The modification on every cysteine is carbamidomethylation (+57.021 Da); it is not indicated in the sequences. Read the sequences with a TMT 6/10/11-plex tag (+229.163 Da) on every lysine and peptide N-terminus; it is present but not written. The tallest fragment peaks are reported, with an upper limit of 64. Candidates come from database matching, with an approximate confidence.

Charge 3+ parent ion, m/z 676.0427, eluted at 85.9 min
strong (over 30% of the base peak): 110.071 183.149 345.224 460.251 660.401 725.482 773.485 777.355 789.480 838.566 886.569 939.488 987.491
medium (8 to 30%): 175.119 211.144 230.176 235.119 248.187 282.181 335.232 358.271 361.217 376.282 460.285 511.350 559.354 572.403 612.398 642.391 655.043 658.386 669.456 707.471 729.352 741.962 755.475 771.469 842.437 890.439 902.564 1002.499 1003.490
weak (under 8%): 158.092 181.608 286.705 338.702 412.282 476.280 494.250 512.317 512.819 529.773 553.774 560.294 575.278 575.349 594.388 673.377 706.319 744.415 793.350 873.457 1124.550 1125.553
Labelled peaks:
m/z 175.119: y1 +R
m/z 345.224: y3 +GL
m/z 460.251: y4 +D
m/z 575.278: y5 +D
m/z 706.319: y6 +M
m/z 777.355: y7 +A
m/z 890.439: y8 +I
m/z 987.491: y9 +P
m/z 494.250: y9++
m/z 1124.550: y10 +H
m/z 789.480: b5
m/z 902.564: b6 +I
m/z 158.092: y1-NH3
m/z 553.774: y10-H2O++
m/z 658.386: b4-H2O
m/z 771.469: b5-H2O
m/z 838.566: b6-CH4SO
m/z 183.149: internal PI-CO
m/z 211.144: internal PI
m/z 235.119: internal HP
m/z 282.181: internal PIA
m/z 110.071: H immonium
m/z 1125.553: y10 13C
Rank 1: M[+15.9949]VVTLIHPIAMDDGLR
Match confidence: 0.55
Next best: MVVTLIH[+15.9949]PIAMDDGLR, probability 0.40
Neutral mass: 2025.106 Da

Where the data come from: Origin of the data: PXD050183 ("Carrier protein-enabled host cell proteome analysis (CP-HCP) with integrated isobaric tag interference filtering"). Sampled organism(s): Escherichia coli. Conditions of this sample: strain: DH5-alpha; material: cell lysate digest; medium: LB broth. Proteins were digested with trypsin. The measurements used Orbitrap Fusion as the mass spectrometer and HCD for fragmentation.